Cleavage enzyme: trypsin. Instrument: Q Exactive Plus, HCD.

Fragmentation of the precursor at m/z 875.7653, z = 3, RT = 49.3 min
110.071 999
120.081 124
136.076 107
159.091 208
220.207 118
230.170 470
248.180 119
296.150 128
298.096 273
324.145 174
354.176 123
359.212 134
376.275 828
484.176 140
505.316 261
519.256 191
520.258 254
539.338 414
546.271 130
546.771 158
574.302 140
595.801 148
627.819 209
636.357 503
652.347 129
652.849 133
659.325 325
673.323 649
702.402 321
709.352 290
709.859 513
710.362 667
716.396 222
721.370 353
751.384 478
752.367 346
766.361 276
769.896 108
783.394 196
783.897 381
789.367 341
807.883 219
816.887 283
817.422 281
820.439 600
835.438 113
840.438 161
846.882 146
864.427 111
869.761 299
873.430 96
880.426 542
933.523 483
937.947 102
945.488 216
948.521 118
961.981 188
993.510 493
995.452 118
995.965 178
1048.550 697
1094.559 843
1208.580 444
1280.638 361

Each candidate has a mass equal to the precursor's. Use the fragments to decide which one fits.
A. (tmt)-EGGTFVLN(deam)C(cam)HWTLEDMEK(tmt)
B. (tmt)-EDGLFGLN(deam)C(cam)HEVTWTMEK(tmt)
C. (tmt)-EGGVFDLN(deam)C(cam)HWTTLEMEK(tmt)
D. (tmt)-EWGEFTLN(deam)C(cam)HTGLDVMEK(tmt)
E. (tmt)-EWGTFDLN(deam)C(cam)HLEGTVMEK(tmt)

Choose A, (tmt)-EGGTFVLN(deam)C(cam)HWTLEDMEK(tmt).

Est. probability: 99%
Fragment assignments:
110.071 → imm(H)
120.081 → imm(F)
159.091 → imm(W)
230.170 → cleaved tag
296.150 → int HW-CO
298.096 → int C(cam)H
324.145 → int HW
359.212 → b1
376.275 → y1
484.176 → int C(cam)HW
505.316 → y2
574.302 → b4
636.357 → y3
673.323 → b10++
709.352 → y9++
721.370 → b5
751.384 → y4
766.361 → b11++
789.367 → y10++
807.883 → b12-H2O++
816.887 → b12++
820.439 → b6
846.882 → y11++
864.427 → b13-H2O++
869.761 → prec-H2O+++
873.430 → b13++
880.426 → y5
933.523 → b7
937.947 → b14++
993.510 → y6
1048.550 → b8
1094.559 → y7
1208.580 → b9
1280.638 → y8